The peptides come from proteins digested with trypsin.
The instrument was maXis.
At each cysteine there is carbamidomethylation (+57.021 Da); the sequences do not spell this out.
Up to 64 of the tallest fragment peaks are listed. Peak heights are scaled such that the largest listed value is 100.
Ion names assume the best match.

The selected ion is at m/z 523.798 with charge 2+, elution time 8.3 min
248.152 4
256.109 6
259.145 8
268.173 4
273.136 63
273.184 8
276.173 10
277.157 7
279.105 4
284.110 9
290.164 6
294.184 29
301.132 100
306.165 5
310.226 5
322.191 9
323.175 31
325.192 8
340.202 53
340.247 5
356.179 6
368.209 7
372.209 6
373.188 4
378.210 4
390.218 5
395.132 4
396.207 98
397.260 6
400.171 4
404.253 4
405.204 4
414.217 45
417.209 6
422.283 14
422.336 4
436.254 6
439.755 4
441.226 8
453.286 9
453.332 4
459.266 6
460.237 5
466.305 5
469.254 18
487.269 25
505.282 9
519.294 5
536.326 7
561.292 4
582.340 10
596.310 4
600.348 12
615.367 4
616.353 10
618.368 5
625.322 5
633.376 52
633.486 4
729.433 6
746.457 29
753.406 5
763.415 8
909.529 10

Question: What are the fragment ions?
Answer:
a2	273.136
y2-H2O	276.173
y2-NH3	277.157
y2	294.184
b2	301.132
int. LPN	325.192
int. PNK	340.202
b6-H2O++	368.209
int. NKF	390.218
b3-H2O	396.207
b3	414.217
y3	422.283
int. LPNK	453.286
int. PNKF	487.269
y4-NH3	519.294
y4	536.326
y5-NH3	616.353
b5	625.322
y5	633.376
y6-NH3	729.433
y6	746.457
b6	753.406
y7	909.529

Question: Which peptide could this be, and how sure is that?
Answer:
1. HYLPNKFK	0.99

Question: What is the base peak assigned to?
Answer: The ion observed at m/z 301.132 is b2. It represents the first 2 residues (HY), charge 1+.

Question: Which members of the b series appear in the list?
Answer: b2, b3, b5 and b6.

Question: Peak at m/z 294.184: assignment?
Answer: At m/z 294.184: y2, corresponding to the last 2 residues (FK), charge 1+.